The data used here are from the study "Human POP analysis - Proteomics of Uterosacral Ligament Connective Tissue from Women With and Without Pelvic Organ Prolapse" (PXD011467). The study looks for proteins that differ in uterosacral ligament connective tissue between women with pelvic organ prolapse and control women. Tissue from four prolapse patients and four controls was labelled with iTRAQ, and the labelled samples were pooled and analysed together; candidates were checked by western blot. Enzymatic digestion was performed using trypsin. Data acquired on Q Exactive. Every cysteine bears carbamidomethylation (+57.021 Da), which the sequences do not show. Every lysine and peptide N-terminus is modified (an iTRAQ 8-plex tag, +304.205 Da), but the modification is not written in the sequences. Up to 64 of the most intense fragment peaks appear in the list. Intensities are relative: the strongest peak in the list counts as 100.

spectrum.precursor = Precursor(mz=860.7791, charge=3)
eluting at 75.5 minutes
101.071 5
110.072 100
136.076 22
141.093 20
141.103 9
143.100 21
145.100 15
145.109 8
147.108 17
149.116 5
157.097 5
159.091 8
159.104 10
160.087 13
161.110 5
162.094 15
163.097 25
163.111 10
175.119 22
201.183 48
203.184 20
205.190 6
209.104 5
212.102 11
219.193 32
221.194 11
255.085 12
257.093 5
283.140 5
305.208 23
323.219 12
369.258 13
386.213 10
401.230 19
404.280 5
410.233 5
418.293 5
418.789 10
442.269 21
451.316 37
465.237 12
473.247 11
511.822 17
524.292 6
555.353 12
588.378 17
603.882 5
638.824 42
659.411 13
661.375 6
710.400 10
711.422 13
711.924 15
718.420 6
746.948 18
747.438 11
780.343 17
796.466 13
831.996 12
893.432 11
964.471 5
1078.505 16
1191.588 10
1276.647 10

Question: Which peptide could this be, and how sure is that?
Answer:
- HLYTLDGGDIINALCFSPNR: confident, 99%

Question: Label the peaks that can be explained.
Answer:
m/z 110.072: imm(H)
m/z 136.076: imm(Y)
m/z 175.119: y1
m/z 386.213: y3
m/z 401.230: b4-H2O(2+)
m/z 410.233: b4(2+)
m/z 442.269: b1
m/z 473.247: y4
m/z 524.292: b6(2+)
m/z 555.353: b2
m/z 638.824: b9(2+)
m/z 718.420: b3
m/z 780.343: y6
m/z 893.432: y7
m/z 964.471: y8
m/z 1078.505: y9
m/z 1191.588: y10
m/z 1276.647: b9